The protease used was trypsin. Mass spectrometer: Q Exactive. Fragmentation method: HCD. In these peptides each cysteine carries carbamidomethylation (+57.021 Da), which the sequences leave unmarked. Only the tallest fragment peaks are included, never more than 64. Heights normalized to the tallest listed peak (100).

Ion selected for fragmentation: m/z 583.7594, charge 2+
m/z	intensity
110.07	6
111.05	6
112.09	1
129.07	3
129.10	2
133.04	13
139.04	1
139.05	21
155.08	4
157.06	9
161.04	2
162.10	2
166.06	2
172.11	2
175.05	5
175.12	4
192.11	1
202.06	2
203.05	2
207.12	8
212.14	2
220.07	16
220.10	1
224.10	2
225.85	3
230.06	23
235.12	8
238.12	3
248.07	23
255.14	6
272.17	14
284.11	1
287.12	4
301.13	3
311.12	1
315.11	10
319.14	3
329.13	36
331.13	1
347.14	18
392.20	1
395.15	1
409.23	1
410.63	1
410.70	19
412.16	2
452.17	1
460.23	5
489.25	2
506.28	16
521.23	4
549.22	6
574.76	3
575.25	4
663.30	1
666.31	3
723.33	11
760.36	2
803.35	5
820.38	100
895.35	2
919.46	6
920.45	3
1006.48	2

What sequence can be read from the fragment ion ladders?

Precursor m/z 583.7594, charge 2+, neutral mass 1165.504 Da.

y-ion ladder, read starting at the C-terminus, from H2O plus a proton (19.018):
y1 175.12: +156.10 = R
y2 272.17: +97.05 = P
y3 409.23: +137.06 = H
y4 506.28: +97.05 = P
y5 666.31: +160.03 = C(+57.02)
y6 723.33: +57.02 = G
y7 820.38: +97.05 = P
y8 919.46: +99.08 = V
y9 1006.48: +87.02 = S
What remains between the final y ion and the whole peptide (MH+)? 160.03 = C(+57.02)

The b-ion series, read from the N-terminus, with a start of 1.007 (one proton):
b2 248.07: +247.06 = tentatively C(+57.02) + S, order unknown
b3 347.14: +99.07 = V
b 895.35: +548.21 = a gap, not read here
Taking water and the last b ion from MH+ leaves 253.15 = tentatively P + R, order unknown

Matched to CSVPGCPHPR, 1165.512 Da calc.

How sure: very strong, 99%
Assignments: y1 = 175.12, y2 = 272.17, y3 = 409.23, y4 = 506.28, y5 = 666.31, y6 = 723.33, y7 = 820.38, y7^2 = 410.70, y8 = 919.46, y8^2 = 460.23, y9 = 1006.48, b2 = 248.07, b3 = 347.14, b8 = 895.35, y2-NH3 = 255.14, y3-NH3 = 392.20, y4-NH3 = 489.25, y7-NH3 = 803.35, b2-H2O = 230.06, b3-H2O = 329.13, a1 = 133.04, a2 = 220.07, a3 = 319.14, precursor-H2O^2 = 574.76, precursor-NH3^2 = 575.25, internal PG = 155.08, internal PH-CO = 207.12, internal PH = 235.12, internal PGC = 315.11, internal CPH = 395.15, internal PGCP = 412.16, internal GCPH = 452.17, internal PGCPH = 549.22, H immonium = 110.07, R-NH3 immonium = 112.09